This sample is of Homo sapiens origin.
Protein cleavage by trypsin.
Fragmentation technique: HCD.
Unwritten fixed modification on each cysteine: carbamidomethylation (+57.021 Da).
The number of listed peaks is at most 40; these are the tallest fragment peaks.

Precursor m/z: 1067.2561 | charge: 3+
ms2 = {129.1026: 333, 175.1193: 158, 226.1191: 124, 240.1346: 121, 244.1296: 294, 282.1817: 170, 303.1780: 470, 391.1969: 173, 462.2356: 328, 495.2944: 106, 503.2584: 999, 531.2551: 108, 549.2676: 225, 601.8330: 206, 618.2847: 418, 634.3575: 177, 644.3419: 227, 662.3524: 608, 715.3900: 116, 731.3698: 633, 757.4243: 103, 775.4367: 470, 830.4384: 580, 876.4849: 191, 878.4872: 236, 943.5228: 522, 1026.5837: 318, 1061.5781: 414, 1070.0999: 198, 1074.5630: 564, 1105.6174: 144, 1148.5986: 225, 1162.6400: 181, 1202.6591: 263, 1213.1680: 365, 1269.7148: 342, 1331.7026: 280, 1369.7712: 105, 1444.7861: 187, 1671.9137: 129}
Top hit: KDFASILTNASPLAVNLLEKMLVLDAEQR 99%
Modified residues: none | Molecular formula: C142H239N37O44S | Mass error: +4.4 ppm | Explained intensity: 93% | Backbone bonds with an ion: 23 of 28 | From protein: Mitogen-activated protein kinase 12 (MAPK12, P53778) | Location: 271-299 | Organism: Homo sapiens | Order not fixed by the main ion series: K1-D2, P12-A14, N16-L17, A26-E27
Ions assigned: y1 175.1193 | b2-H2O 226.1191 | b2 244.1296 | int(PLA) 282.1817 | y2 303.1780 | b3 391.1969 | b4 462.2356 | int(PLAVN) 495.2944 | y4 503.2584 | b5-H2O 531.2551 | b5 549.2676 | y10++ 601.8330 | y5 618.2847 | a6 634.3575 | b6-H2O 644.3419 | b6 662.3524 | b14++ 715.3900 | y6 731.3698 | b7-H2O 757.4243 | b7 775.4367 | y7 830.4384 | b8 876.4849 | b17++ 878.4872 | y8 943.5228 | y18++ 1026.5837 | y19++ 1070.0999 | y9 1074.5630 | y20++ 1105.6174 | b11 1148.5986 | y21++ 1162.6400 | y10 1202.6591 | y22++ 1213.1680 | y23++ 1269.7148 | y11 1331.7026 | y25++ 1369.7712 | y12 1444.7861 | y14 1671.9137